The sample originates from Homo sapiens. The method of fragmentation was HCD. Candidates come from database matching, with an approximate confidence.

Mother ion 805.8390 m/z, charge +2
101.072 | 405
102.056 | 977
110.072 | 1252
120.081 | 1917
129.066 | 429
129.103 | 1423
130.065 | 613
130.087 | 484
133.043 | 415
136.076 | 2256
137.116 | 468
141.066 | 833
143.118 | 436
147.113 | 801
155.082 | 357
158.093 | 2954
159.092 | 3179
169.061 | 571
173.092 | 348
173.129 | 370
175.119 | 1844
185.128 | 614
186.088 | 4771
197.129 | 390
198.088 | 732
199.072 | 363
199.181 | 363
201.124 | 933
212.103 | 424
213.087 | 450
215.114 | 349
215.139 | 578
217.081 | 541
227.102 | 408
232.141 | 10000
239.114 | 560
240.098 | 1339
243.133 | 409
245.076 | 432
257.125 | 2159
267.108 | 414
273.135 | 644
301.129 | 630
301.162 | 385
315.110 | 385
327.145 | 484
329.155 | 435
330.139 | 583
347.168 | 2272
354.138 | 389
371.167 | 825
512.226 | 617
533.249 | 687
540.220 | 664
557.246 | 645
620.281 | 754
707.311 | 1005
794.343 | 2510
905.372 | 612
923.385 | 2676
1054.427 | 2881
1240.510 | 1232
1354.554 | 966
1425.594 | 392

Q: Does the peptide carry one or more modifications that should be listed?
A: The answer is no.

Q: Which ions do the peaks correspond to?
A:
102.06,immonium E
158.09,a2
159.09,immonium W
169.06,b2-NH3
175.12,y1
186.09,b2
199.07,int(ES-H2O)
215.11,y2-NH3
217.08,int(ES)
232.14,y2
239.11,b3-H2O
240.10,b3-NH3
257.13,b3
273.14,int(NW-CO)
301.13,int(NW)
329.16,y3-H2O
330.14,y3-NH3
347.17,y3
354.14,b4-NH3
371.17,b4
533.25,y4
540.22,b5-NH3
557.25,b5
620.28,y5
707.31,y6
794.34,y7
905.37,y8-H2O
923.39,y8
1054.43,y9
1240.51,y10
1354.55,y11
1425.59,y12

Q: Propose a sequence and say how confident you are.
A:
1. NAANWMESSSWDGR, 99%

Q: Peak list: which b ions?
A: b2, b3, b4 and b5.

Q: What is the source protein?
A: Hydroxymethylglutaryl-CoA synthase, mitochondrial (HMGCS2, P54868), residues 175 to 188.